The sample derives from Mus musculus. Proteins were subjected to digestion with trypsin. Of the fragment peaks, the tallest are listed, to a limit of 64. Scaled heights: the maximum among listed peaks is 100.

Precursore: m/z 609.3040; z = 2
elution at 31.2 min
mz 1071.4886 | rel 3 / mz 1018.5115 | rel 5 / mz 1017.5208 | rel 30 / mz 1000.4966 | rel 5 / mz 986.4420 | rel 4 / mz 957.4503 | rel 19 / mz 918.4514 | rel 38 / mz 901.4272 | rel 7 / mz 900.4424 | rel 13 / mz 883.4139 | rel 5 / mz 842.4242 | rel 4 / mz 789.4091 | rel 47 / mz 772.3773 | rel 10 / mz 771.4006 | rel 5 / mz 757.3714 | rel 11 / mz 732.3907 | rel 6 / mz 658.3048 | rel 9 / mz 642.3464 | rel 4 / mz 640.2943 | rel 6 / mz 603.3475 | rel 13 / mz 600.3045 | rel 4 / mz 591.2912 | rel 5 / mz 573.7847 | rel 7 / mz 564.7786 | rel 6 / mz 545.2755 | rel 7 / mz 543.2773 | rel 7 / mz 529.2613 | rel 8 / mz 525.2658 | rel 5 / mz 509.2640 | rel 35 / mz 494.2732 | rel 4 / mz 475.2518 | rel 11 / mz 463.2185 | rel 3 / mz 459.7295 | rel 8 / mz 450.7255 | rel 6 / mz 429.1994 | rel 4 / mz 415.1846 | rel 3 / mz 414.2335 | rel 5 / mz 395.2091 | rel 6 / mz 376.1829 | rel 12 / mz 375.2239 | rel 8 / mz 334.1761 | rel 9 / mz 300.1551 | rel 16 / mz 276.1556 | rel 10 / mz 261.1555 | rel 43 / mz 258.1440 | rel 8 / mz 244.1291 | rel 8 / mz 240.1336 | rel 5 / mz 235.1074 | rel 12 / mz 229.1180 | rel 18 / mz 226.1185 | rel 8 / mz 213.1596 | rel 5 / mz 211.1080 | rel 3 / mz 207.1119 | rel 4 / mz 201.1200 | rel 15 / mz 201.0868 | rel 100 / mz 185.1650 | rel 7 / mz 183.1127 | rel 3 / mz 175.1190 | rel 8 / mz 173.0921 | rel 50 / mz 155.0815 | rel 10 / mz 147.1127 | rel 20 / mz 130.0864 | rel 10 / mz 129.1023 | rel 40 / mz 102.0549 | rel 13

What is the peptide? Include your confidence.
AEVEGEKVDNK [near certain]

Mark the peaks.
102.05 = immonium E | 129.10 = y1-H2O | 130.09 = y1-NH3 | 147.11 = y1 | 173.09 = a2 | 201.09 = b2 | 211.11 = internal EV-H2O | 229.12 = internal EV | 240.13 = internal EK-H2O | 244.13 = y2-NH3 | 258.14 = internal EK | 261.16 = y2 | 300.16 = b3 | 376.18 = y3 | 395.21 = y7 2+ | 414.23 = internal GEKV | 415.18 = internal EVEG | 429.20 = b4 | 450.73 = y8-H2O 2+ | 459.73 = y8 2+ | 475.25 = y4 | 509.26 = y9 2+ | 564.78 = y10-H2O 2+ | 573.78 = y10 2+ | 600.30 = precursor-H2O 2+ | 603.35 = y5 | 732.39 = y6 | 771.40 = y7-H2O | 772.38 = y7-NH3 | 789.41 = y7 | 842.42 = b8 | 900.44 = y8-H2O | 901.43 = y8-NH3 | 918.45 = y8 | 957.45 = b9 | 1000.50 = y9-NH3 | 1017.52 = y9 | 1071.49 = b10

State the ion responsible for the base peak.
The identity of the m/z 201.0868 peak is b2: the first 2 residues (AE), charge 1+.

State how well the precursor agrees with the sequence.
Calc. m/z 609.3040, error -0.1 ppm.

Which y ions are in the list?
y1, y2, y3, y4, y5, y6, y7, y8, y9 and y10.